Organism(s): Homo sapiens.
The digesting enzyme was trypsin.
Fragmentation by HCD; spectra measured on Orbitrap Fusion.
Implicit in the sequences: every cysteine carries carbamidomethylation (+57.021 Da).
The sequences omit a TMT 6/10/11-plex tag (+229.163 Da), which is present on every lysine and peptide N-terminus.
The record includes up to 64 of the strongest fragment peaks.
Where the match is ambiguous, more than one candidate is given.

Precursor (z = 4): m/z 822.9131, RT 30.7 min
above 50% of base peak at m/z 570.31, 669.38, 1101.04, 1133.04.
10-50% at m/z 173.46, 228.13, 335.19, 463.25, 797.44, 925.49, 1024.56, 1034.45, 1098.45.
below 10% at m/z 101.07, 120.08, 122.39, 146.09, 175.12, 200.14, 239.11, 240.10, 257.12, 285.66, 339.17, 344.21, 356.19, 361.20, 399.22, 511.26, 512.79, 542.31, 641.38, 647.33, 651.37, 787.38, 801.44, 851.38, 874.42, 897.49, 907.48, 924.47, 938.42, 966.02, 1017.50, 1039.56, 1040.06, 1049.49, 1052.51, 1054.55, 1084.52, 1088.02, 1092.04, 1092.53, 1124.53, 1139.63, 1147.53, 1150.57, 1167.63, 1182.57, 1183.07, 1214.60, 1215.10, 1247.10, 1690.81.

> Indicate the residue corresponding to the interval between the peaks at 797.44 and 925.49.
They sit 128.05 apart, and that matches glutamine (Q) (residue mass 128.06).

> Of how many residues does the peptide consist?
Its length is 27 residues.

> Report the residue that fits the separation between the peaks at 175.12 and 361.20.
Between the peaks lies a gap of 186.08, matching tryptophan (W), for which the residue mass is 186.08.

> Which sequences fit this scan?
* GGPEVQQVPAGERPLWFICSGM[Oxidation]GTQWR: 0.99

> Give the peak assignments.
[(1101.04, "y19-CH4SO^2+"), (570.31, "b4"), (1133.04, "y19^2+"), (669.38, "b5"), (797.44, "b6"), (925.49, "b7"), (1024.56, "b8"), (1098.45, "y9"), (1034.45, "y9-CH4SO"), (228.13, "internal VQ"), (257.12, "internal QQ"), (938.42, "y8"), (101.07, "immonium Q"), (1183.07, "y20^2+ isotope"), (641.38, "a5"), (874.42, "y8-CH4SO"), (1124.53, "y19-NH3^2+"), (1040.06, "b17^2+ isotope"), (647.33, "y5"), (907.48, "b7-H2O"), (1150.57, "y20-CH4SO^2+"), (175.12, "y1"), (851.38, "y7"), (511.26, "internal PAGER"), (787.38, "y7-CH4SO"), (897.49, "a7"), (120.08, "immonium F"), (1039.56, "b17^2+"), (542.31, "a4"), (966.02, "b16^2+"), (1182.57, "y20^2+"), (361.20, "y2"), (344.21, "b2"), (1052.51, "y18-CH4SO^2+"), (1690.81, "y14-CH4SO"), (200.14, "internal VQ-CO"), (651.37, "b5-H2O"), (1084.52, "y18^2+"), (356.19, "internal VQQ"), (1147.53, "y10-CH4SO")]

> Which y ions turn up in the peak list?
y1, y2, y5, y7, y8, y9, y18, y19 and y20.